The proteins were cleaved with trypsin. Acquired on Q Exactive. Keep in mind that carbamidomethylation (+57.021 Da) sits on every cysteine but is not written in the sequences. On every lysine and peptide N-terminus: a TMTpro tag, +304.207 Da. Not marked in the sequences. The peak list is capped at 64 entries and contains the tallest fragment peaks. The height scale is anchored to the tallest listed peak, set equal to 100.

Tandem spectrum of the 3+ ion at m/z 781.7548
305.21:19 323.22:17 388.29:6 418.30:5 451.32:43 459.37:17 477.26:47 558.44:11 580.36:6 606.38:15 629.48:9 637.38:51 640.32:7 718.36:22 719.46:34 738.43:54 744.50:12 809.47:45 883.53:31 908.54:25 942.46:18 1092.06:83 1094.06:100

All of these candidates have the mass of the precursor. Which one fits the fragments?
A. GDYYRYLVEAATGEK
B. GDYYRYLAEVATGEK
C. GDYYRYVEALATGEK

GDYYRYLAEVATGEK, option B. Matched b and y ions per candidate: 7 for A, 9 for B and 7 for C.

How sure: 99%
Peak identities: 305.21 = whole tag | 451.32 = y1 | 477.26 = b2 | 580.36 = y2 | 637.38 = y3 | 640.32 = b3 | 718.36 = b9 2+ | 738.43 = y4 | 809.47 = y5 | 908.54 = y6 | 942.46 = b5-NH3